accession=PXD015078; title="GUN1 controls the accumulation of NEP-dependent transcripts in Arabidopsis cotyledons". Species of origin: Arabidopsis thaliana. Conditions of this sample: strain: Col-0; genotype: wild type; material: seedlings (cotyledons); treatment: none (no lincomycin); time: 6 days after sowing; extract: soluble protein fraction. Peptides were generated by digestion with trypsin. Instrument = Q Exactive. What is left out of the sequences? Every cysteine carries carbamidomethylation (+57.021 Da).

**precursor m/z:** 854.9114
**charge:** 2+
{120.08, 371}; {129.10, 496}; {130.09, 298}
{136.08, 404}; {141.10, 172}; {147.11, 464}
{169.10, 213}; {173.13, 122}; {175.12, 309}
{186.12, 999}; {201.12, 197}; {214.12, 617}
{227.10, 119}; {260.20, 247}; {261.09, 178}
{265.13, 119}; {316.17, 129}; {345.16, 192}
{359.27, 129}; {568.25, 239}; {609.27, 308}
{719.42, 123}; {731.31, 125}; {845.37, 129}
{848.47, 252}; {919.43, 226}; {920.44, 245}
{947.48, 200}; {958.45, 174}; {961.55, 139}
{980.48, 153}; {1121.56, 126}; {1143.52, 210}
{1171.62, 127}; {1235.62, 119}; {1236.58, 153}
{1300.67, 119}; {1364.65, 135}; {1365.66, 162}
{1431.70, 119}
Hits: {"NVMENCIENM(ox)VVLK": "secure, 99%"}
Calculated monoisotopic mass: 1707.7994 Da
Error: +5.2 ppm
Explained intensity: 51%
Cleavages seen: 9 of 13
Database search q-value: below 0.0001
Order not shown by the fragments: N1-V2, N5-C6, N9-V11
Assignments: y1-H2O = 129.10, y1-NH3 = 130.09, y1 = 147.11, a2 = 186.12, b2 = 214.12, y2 = 260.20, int. ME = 261.09, b3 = 345.16, y3 = 359.27, y6 = 719.42, y7 = 848.47, y8 = 961.55, y10-CH4SO = 1171.62, y10 = 1235.62, y11-CH4SO = 1300.67, y11 = 1364.65, y11 isotope = 1365.66